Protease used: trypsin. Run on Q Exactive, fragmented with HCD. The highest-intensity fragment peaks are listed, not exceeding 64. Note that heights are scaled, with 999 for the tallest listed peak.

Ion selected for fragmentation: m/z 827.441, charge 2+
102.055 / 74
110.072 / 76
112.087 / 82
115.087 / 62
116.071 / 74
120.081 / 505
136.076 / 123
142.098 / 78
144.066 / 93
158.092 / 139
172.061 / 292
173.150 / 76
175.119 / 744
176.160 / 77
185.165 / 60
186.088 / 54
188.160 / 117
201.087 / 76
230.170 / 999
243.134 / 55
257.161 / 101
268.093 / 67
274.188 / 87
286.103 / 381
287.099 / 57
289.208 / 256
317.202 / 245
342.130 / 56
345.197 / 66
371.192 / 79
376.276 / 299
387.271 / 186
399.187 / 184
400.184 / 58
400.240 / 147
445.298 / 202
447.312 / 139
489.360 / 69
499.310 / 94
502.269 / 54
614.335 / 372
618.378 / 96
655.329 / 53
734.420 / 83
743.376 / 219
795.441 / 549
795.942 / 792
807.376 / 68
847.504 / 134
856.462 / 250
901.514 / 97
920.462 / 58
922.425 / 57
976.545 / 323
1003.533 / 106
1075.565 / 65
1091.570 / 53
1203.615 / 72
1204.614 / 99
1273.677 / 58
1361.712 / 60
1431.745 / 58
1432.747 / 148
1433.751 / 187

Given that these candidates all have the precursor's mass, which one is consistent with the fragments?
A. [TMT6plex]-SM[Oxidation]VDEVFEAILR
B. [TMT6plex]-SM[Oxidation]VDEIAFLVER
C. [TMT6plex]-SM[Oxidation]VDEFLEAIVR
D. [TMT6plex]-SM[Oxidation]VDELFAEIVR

D

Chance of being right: 99%
Labelled peaks: immonium E at 102.06, immonium R-NH3 at 112.09, immonium F at 120.08, y1-NH3 at 158.09, y1 at 175.12, cleaved tag at 230.17, y2-NH3 at 257.16, y2 at 274.19, a1 at 289.21, b1 at 317.20, y3 at 387.27, b2-CH4SO at 400.24, b3-CH4SO at 499.31, b4-CH4SO at 614.34, y6 at 734.42, b5-CH4SO at 743.38, p-CH4SO++ at 795.44, p-CH4SO++ 13C at 795.94, b5 at 807.38, y7 at 847.50, b6-CH4SO at 856.46, b6 at 920.46, y8 at 976.55, b7-CH4SO at 1003.53, y9 at 1091.57, b9-CH4SO at 1203.62, b9-CH4SO 13C at 1204.61, y11-CH4SO at 1273.68